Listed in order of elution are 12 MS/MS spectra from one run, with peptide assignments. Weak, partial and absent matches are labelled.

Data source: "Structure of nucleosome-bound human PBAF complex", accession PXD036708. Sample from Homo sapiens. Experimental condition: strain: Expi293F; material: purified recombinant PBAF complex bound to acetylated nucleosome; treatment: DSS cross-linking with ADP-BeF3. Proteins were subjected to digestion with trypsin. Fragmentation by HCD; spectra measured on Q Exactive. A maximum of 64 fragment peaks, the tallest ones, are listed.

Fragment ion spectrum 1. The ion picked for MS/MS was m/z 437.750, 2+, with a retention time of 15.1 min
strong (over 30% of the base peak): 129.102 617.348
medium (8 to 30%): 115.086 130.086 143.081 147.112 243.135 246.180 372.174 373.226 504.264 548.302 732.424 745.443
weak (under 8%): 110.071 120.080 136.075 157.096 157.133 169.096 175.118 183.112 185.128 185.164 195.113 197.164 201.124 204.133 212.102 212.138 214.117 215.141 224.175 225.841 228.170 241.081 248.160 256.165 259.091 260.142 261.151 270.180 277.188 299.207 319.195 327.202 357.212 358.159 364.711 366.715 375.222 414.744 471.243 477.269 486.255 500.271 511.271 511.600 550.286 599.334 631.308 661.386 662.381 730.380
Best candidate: AAALASAATK (99%)
Peak assignments:
ion	m/z
a2	115.086
y1-H2O	129.102
y1-NH3	130.086
b2	143.081
y1	147.112
b3	214.117
y2	248.160
int AAL	256.165
a4	299.207
y3	319.195
b4	327.202
y8^2	366.715
y5	477.269
y6	548.302
y7	661.386
y8	732.424

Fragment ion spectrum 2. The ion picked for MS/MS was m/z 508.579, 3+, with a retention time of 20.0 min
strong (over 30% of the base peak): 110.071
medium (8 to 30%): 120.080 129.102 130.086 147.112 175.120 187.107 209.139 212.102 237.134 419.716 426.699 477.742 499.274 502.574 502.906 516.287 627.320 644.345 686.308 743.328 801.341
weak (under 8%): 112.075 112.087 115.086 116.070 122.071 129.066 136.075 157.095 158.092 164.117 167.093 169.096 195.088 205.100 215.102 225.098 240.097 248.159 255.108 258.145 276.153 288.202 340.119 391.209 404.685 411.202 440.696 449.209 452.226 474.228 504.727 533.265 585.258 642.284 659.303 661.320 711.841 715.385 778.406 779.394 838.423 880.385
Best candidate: TTDRPDGHQNNLR (99%)
Peak assignments:
ion	m/z
H immonium	110.071
R-NH3 immonium	112.087
y1-NH3	158.092
int GH-CO	167.093
y1	175.120
int GH	195.088
y2	288.202
y6^2	391.209
y7-NH3^2	411.202
y7^2	419.716
b8^2	440.696
b4	474.228
prec-H2O^3	502.574
prec-NH3^3	502.906
b9^2	504.727
y4	516.287
y5-NH3	627.320
y5	644.345
y11^2	661.320
b6	686.308
y12^2	711.841
b7	743.328
y7	838.423
b8	880.385

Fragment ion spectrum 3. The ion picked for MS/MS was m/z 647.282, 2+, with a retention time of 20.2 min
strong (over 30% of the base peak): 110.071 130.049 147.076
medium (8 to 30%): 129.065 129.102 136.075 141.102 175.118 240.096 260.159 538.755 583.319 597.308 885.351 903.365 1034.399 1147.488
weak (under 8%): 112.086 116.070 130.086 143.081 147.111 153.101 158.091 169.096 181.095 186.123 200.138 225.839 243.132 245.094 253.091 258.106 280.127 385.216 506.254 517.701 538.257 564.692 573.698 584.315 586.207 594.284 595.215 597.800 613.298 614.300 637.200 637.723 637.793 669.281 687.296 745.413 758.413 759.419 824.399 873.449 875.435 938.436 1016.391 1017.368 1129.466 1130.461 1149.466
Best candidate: EQEK(cam)DSEMLQ (45%); or EQE(cam)KDSEMLQ (15%); or EQEKD(cam)SEMLQ (10%); or another sequence or form (30%)
Peak assignments under the best match:
ion	m/z
y1-H2O	129.065
y1-NH3	130.049
y1	147.076
b2-H2O	240.096
y2-NH3	243.132
b2	258.106
y2	260.159
b8^2	517.701
b5-H2O	669.281
b5	687.296
b7-H2O	885.351
b7	903.365
b8-H2O	1016.391
b8-NH3	1017.368
b8	1034.399
b9-H2O	1129.466
b9-NH3	1130.461
b9	1147.488

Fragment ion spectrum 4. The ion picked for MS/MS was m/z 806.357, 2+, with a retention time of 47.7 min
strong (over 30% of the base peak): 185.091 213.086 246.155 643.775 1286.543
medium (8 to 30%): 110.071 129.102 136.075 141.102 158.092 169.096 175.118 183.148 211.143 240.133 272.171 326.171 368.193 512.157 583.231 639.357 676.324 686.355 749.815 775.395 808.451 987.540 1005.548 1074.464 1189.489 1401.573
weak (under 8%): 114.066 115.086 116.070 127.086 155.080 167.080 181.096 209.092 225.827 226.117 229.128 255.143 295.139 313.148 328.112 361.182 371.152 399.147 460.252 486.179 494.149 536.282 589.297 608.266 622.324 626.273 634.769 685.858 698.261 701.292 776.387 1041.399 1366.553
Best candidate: IPDPDSD(-h2o)DVSEVDAR (30%); or IPDPDSDD(-h2o)VSEVDAR (30%); or IPDPDS(-h2o)DDVSEVDAR (25%)
Peak assignments under the best match:
ion	m/z
y1-NH3	158.092
y1	175.118
a2	183.148
int PD-CO	185.091
b2	211.143
int PD	213.086
y2-NH3	229.128
y2	246.155
b3	326.171
int DPD	328.112
y3	361.182
int SD(-h2o)DV	399.147
y4	460.252
int PDSD(-h2o)D	512.157
y5	589.297
y12-H2O^2	634.769
y12^2	643.775
y6	676.324
y13^2	701.292
y14^2	749.815
y7	775.395
y10	1074.464
y11	1189.489
y12	1286.543
b13	1366.553
y13	1401.573

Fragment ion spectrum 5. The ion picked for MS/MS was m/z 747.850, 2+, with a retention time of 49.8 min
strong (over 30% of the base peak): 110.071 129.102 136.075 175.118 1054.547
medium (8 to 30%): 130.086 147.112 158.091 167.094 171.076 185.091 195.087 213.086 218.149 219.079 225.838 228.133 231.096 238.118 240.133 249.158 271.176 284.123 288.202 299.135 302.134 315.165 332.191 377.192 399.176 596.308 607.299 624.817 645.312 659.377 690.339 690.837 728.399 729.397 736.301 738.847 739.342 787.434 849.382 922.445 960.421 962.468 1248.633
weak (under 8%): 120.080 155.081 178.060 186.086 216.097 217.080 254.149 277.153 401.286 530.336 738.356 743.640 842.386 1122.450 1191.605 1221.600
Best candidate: DMGHD(-h2o)GIQEEILR (85%); or another sequence or form (15%)
Peak assignments:
ion	m/z
H immonium	110.071
y1-NH3	158.091
y1	175.118
a2	219.079
y2-NH3	271.176
y2	288.202
y3	401.286
y4	530.336
y10^2	596.308
y11^2	624.817
y5	659.377
y12^2	690.339
y12^2 iso1	690.837
prec-H2O^2	738.847
prec-NH3^2	739.342
y6	787.434
y9	1054.547
y10	1191.605
y11	1248.633

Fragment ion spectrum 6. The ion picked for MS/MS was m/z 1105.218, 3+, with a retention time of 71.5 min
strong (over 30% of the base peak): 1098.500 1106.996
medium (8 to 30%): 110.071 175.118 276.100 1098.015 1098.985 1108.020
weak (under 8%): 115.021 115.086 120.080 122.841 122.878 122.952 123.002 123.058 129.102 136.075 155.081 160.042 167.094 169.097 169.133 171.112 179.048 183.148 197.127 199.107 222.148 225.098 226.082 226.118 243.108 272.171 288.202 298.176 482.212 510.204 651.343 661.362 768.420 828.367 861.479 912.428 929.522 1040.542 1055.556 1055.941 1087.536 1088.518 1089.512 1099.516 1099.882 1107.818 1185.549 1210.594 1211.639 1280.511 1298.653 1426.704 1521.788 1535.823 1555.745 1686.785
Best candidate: TPVANQSSNLTATQMSFPVQGVH(cam)TVAQTVSR (40%); or another sequence or form (60%)
Peak assignments:
ion	m/z
H immonium	110.071
F immonium	120.080
a2	171.112
y1	175.118
b2	199.107
b3	298.176
y6	661.362
y14^2	768.420
y8	861.479
y9	1055.556
y11	1211.639
b27^2	1426.704
y14	1535.823

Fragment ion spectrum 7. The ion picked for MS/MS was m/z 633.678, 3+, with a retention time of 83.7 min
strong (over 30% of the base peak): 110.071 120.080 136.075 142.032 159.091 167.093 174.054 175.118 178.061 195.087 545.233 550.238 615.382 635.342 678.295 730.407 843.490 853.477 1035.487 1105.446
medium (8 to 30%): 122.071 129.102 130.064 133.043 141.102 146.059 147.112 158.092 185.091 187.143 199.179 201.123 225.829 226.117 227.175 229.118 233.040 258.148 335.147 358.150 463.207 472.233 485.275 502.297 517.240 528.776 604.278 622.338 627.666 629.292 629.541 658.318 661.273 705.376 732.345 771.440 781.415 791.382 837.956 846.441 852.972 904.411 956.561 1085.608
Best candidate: GHYTIGK(cam)EIIDLVLDR (65%); or GHYTIGKE(cam)IIDLVLDR (5%); or another sequence or form (30%)
Peak assignments under the best match:
ion	m/z
H immonium	110.071
Y immonium	136.075
y1-NH3	158.092
a2	167.093
y1	175.118
b2	195.087
b3	358.150
b8^2	472.233
y4-NH3	485.275
y4	502.297
b9^2	528.776
y5	615.382
y6	730.407
y13^2	771.440
y7	843.490
y14^2	852.972
y14^2 iso1	853.477
y9	1085.608

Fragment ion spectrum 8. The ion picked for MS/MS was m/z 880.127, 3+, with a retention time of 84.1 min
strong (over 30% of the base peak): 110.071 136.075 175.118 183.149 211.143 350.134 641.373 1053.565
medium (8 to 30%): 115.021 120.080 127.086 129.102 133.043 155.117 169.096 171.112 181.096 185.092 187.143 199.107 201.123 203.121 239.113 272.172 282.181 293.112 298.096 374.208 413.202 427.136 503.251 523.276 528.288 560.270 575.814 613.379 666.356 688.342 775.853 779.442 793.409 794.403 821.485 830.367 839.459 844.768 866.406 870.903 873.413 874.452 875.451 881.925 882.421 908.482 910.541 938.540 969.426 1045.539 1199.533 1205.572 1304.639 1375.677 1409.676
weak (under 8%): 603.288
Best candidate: (cam)-RLSNLPTVDPIAVC(cam)HELYNTIR (70%); or another sequence or form (30%)
Peak assignments:
ion	m/z
H immonium	110.071
C(cam) immonium	133.043
Y immonium	136.075
int AV	171.112
y1	175.118
int PT-H2O	181.096
int LP-CO	183.149
int PT	199.107
int LS	201.123
int LP	211.143
int PIA	282.181
int C(cam)H	298.096
int PTVD	413.202
int C(cam)HE	427.136
y8^2	523.276
b4	528.288
b10^2	575.814
y9^2	603.288
a5	613.379
b5	641.373
y5	666.356
y11^2	688.342
y6	779.442
y13^2	793.409
prec-NH3^3	874.452
y7	908.482
a8	910.541
b8	938.540
y8	1045.539
b9	1053.565
y9	1205.572
y10	1304.639
y11	1375.677

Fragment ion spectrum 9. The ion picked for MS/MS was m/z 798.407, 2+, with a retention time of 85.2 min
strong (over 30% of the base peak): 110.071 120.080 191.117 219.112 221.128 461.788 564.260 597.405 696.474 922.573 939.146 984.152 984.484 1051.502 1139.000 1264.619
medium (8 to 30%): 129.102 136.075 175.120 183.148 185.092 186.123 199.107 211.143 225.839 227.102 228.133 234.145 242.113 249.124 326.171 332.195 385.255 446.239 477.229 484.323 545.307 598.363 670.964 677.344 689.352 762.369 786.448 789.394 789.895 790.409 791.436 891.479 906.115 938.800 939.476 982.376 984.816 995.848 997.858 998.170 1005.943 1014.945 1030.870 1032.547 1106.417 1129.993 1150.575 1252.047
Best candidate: FAINVC(cam)TLLSNESK (99%)
Peak assignments:
ion	m/z
F immonium	120.080
y1-H2O	129.102
a2	191.117
b2	219.112
y2	234.145
b3	332.195
b4	446.239
y4	477.229
b5	545.307
y5	564.260
y6	677.344
y12^2	689.352
prec-H2O^2	789.394
prec-NH3^2	789.895
y8	891.479
b9	1032.547
y9	1051.502
y10	1150.575
y11	1264.619

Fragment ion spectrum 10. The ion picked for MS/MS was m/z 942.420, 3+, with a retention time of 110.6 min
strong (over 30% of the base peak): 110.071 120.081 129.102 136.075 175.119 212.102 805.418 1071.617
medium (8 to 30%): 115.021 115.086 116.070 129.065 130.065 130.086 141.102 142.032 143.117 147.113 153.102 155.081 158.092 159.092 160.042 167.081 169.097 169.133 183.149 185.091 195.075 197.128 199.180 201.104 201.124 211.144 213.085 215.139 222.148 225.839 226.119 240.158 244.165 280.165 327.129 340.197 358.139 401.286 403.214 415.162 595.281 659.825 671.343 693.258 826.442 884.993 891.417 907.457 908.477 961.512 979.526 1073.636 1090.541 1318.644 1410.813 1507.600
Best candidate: SPS(ph)PLMVVDNEEEPMEGVPLEQYR (50%); or S(ph)PSPLMVVDNEEEPMEGVPLEQYR (35%); or another sequence or form (15%)
Peak assignments under the best match:
ion	m/z
Y immonium	136.075
y1-NH3	158.092
b2-H2O	167.081
y1	175.119
b2	185.091
int EPM	358.139
y6^2	403.214
int PMEG	415.162
y4	595.281
y11^2	659.825
b6	693.258
y6	805.418
y8	961.512
y9	1090.541
y11	1318.644
b13	1507.600

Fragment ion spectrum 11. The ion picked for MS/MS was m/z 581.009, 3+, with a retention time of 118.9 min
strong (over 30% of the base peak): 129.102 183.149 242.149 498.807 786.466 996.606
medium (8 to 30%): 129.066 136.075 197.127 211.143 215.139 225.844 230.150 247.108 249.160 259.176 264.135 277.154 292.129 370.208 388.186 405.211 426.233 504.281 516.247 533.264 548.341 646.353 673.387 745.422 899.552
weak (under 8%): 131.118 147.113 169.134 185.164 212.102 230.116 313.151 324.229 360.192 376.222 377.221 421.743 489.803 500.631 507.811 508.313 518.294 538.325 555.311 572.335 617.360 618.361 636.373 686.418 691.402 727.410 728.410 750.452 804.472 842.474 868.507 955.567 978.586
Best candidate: GALQYLVPILTQTLT(-h2o)K (80%); or GALQYLVPILTQT(-h2o)LTK (10%)
Peak assignments under the best match:
ion	m/z
b2	129.066
y1-H2O	129.102
Y immonium	136.075
y1	147.113
int VP-CO	169.134
int PI-CO	183.149
int VP	197.127
int PI	211.143
int LT	215.139
y2	230.150
b3	242.149
int YL-CO	249.160
int QY-CO	264.135
int YL	277.154
int QY	292.129
int PIL	324.229
b4	370.208
int YLV	376.222
int LQY	405.211
int QTLT(-h2o)	426.233
y9-H2O^2	489.803
y9^2	498.807
y13^3	500.631
int QYLV	504.281
b5-NH3	516.247
int LQYL	518.294
b5	533.264
y14^3	538.325
y10^2	548.341
y5-NH3	555.311
y5	572.335
a6	618.361
b6	646.353
y6	673.387
y12^2	686.418
b7-H2O	727.410
b7	745.422
y13^2	750.452
y7	786.466
b8	842.474
y8	899.552
b9	955.567
y9-H2O	978.586
y9	996.606

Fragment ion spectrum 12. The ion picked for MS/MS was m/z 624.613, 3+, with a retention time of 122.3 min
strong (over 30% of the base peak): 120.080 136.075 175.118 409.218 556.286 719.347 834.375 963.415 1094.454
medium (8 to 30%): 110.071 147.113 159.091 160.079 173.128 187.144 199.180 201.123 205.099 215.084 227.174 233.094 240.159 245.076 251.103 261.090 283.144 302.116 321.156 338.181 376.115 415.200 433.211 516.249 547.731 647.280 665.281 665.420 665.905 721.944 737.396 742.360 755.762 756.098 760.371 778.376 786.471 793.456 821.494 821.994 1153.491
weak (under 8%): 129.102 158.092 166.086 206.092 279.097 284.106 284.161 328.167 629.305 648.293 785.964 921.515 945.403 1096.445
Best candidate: MTSLMTIMEDYFAYR (99%)
Peak assignments:
ion	m/z
F immonium	120.080
Y immonium	136.075
y1-NH3	158.092
int SL-CO	173.128
y1	175.118
int SL	201.123
a2	205.099
b2-H2O	215.084
b2	233.094
int ED	245.076
int DY-CO	251.103
int ME	261.090
int DY	279.097
b3-H2O	302.116
y2-NH3	321.156
y2	338.181
int MED	376.115
y3	409.218
b4-H2O	415.200
b4	433.211
y8^2	547.731
y4	556.286
b6-H2O	647.280
y5	719.347
b7-H2O	760.371
b7	778.376
y6	834.375
y7-H2O	945.403
y7	963.415
y8	1094.454
b10	1153.491